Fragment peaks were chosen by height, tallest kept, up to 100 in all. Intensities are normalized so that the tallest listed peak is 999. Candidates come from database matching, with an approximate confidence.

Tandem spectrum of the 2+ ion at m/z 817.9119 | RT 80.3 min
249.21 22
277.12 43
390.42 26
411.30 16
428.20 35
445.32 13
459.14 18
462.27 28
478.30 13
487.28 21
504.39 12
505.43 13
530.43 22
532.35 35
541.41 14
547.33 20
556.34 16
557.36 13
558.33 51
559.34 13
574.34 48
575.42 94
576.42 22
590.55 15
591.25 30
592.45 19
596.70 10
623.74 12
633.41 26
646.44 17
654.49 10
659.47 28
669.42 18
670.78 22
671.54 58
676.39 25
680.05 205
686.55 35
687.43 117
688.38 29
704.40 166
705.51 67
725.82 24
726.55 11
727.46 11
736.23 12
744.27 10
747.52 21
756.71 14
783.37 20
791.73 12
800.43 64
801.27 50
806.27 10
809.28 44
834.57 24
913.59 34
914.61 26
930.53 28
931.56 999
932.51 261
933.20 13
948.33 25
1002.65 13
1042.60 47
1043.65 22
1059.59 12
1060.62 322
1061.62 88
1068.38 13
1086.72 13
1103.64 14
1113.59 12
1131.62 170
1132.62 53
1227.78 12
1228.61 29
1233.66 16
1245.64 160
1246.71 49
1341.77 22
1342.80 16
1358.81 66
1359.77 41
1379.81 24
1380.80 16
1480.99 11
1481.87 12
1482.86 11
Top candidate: YILNAEPSNTFETK[Label:13C(6)15N(2)]
Estimated probability: 0.99
Monoisotopic mass: 1633.8079 Da; Precursor mass error: +0.8 ppm; Intensity explained: 78%; Backbone bonds with an ion: 10 of 13; Species: Staphylococcus aureus; Stretches of unproven order: Y1-I2, F11-E12, T13-K14
Fragment matches: a2 = 249.21, b2 = 277.12, b3 = 390.42, b4-NH3 = 487.28, y4 = 532.35, a5 = 547.33, b5-NH3 = 558.33, b5-NH3 iso1 = 559.34, b5 = 575.42, b5 iso1 = 576.42, y5 = 633.41, a6 = 676.39, y12++ = 680.05, b6-H2O = 686.55, b6-NH3 = 687.43, b6-NH3 iso1 = 688.38, b6 = 704.40, b6 iso1 = 705.51, y6 = 747.52, y7 = 834.57, y8-H2O = 913.59, y8 = 931.56, y8 iso1 = 932.51, y9-H2O = 1042.60, y9-H2O iso1 = 1043.65, y9 = 1060.62, y9 iso1 = 1061.62, b10 = 1103.64, y10 = 1131.62, y10 iso1 = 1132.62, y11-NH3 = 1228.61, y11 = 1245.64, y11 iso1 = 1246.71, y12-NH3 = 1341.77, y12-NH3 iso1 = 1342.80, y12 = 1358.81, y12 iso1 = 1359.77, b12 = 1379.81, b12 iso1 = 1380.80

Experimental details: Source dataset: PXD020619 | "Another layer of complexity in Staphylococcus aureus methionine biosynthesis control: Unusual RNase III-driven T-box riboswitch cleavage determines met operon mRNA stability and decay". The analysed material came from Staphylococcus aureus subsp. aureus str. Newman. Protease: trypsin. Fragmentation type: CID. Low-resolution MS/MS; allow 0.5 m/z on fragment masses.